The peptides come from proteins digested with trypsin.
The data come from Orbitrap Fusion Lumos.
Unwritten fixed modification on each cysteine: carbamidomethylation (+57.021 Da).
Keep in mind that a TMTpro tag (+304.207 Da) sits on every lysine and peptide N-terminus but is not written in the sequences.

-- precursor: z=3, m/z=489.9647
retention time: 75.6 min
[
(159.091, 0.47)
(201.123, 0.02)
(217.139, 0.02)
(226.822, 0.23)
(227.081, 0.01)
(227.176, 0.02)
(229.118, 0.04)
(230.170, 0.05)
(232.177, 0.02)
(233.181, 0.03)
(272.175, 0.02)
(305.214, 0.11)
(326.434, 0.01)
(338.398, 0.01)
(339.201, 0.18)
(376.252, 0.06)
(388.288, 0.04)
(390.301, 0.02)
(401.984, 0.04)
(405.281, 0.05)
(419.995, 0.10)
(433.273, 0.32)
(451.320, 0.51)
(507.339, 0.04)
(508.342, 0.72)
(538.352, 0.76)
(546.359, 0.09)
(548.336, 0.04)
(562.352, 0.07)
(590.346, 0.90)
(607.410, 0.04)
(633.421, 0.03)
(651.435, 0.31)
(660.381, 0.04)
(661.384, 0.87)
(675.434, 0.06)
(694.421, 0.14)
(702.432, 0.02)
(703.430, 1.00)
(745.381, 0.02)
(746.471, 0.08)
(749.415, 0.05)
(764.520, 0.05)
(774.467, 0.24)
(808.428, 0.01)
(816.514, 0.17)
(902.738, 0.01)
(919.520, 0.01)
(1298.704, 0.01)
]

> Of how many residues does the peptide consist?
Its length is 7 residues.

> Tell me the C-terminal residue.
K, that is, lysine.

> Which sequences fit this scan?
QLDLWGK
ID confidence: very high
Alternatives: nothing close

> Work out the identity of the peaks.
451.320 is y1; 508.342 is y2; 694.421 is y3; 433.273 is b1; 546.359 is b2; 661.384 is b3; 774.467 is b4; 339.201 is y3-NH3++; 405.281 is a1; 746.471 is a4; 201.123 is LD-CO internal; 229.118 is LD internal; 159.091 is immonium W; 305.214 is intact tag

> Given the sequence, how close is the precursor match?
Calculated m/z 489.9654 implies an error of -1.3 ppm.

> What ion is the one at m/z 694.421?
The peak at m/z 694.421 is y3: the last 3 residues (WGK), charge 1+.

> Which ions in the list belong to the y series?
y1, y2 and y3.